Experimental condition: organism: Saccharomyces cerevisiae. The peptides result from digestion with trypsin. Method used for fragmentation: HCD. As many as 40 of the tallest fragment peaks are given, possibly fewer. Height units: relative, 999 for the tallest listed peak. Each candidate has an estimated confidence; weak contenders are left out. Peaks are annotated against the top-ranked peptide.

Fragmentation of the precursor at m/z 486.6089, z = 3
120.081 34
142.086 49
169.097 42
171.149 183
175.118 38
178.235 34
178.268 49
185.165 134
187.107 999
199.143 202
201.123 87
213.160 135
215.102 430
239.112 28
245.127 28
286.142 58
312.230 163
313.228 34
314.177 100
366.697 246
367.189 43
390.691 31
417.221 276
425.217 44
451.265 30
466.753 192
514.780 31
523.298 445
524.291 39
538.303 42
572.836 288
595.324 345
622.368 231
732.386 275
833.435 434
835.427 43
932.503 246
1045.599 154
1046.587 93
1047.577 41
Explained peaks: y1 = 175.118 | y3 = 425.217 | y4 = 538.303 | y5 = 595.324 | y6 = 732.386 | y6++ = 366.697 | y7 = 833.435 | y7++ = 417.221 | y8 = 932.503 | y8++ = 466.753 | y9 = 1045.599 | y9++ = 523.298 | y10++ = 572.836 | y11++ = 622.368 | b2 = 215.102 | b3 = 314.177 | y2-NH3 = 245.127 | y9-NH3++ = 514.780 | a2 = 187.107 | int VL-CO = 185.165 | int VT = 201.123 | int VL = 213.160 | int VVL = 312.230
Putative peptide: DVVVLVTHGIYSR
Conf.: 99%
PTMs: none
Formula: C66H108N18O19
Error: +0.7 ppm
Share of listed intensity explained: 84%
Order taken from the database: D1-V2, Y11-S12